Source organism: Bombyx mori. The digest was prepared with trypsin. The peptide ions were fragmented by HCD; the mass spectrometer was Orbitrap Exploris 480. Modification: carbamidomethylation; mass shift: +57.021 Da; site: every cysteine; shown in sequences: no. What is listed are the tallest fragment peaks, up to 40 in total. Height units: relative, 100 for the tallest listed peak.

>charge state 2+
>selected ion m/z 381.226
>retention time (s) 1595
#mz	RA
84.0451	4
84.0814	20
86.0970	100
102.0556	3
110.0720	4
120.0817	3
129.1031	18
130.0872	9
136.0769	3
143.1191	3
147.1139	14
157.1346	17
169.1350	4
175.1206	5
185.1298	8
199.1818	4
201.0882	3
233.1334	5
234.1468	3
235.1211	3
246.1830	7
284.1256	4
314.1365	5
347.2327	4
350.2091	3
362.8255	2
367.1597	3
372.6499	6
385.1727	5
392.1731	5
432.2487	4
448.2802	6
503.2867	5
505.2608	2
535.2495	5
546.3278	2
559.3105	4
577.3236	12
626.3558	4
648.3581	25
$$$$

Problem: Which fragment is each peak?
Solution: {"84.0451": "E-H2O immonium", "84.0814": "K-NH3 immonium", "86.0970": "L/I immonium", "102.0556": "E immonium", "129.1031": "y1-H2O", "130.0872": "y1-NH3", "147.1139": "y1", "157.1346": "a2", "185.1298": "b2", "201.0882": "int. AE", "246.1830": "y2", "347.2327": "y3", "448.2802": "y4", "559.3105": "y5-H2O", "577.3236": "y5", "648.3581": "y6"}

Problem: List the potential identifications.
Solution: LAETTVK (prob. 99%)

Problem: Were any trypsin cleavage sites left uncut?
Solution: Missed sites: 0.